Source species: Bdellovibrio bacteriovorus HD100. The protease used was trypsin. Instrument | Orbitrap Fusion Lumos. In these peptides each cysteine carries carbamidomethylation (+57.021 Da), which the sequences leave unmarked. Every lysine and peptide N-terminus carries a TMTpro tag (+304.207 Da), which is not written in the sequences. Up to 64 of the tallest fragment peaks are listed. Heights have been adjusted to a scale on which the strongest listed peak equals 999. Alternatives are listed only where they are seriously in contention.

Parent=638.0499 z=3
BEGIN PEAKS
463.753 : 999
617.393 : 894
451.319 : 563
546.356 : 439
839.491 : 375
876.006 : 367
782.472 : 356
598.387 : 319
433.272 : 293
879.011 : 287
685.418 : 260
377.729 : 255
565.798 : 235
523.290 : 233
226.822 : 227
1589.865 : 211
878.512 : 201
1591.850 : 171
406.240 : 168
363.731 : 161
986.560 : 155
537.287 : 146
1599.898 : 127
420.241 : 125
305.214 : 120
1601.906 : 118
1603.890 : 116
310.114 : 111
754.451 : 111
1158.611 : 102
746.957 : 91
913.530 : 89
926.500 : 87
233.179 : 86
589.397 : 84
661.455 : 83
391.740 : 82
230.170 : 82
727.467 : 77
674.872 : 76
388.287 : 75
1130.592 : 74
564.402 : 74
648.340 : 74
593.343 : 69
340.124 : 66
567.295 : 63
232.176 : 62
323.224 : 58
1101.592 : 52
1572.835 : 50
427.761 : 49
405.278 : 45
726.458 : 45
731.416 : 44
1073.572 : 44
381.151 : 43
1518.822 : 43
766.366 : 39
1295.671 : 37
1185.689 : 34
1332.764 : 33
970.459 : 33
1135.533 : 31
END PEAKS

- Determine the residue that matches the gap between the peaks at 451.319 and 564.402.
  The observed gap, 113.083, agrees with the residue mass of leucine or isoleucine (L/I), 113.084.

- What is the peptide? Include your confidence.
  {"DFKGEYLK": "very high"}

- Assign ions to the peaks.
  {"305.21": "tag ion", "420.24": "b1", "451.32": "y1", "564.40": "y2", "593.34": "b5^2", "674.87": "b6^2", "727.47": "y3", "731.42": "b7^2", "746.96": "y7^2", "839.49": "y4-NH3", "913.53": "y5", "1185.69": "b5"}
Apparently also in the isolation window: QLAHGDFGPSFK [z=3] - b2 546.36, y2 598.39, b3 617.39, y3 685.42, b4 754.45, y4 782.47, b6 926.50, y6 986.56, b7 1073.57, y7 1101.59, b8 1130.59, y8 1158.61, y9 1295.67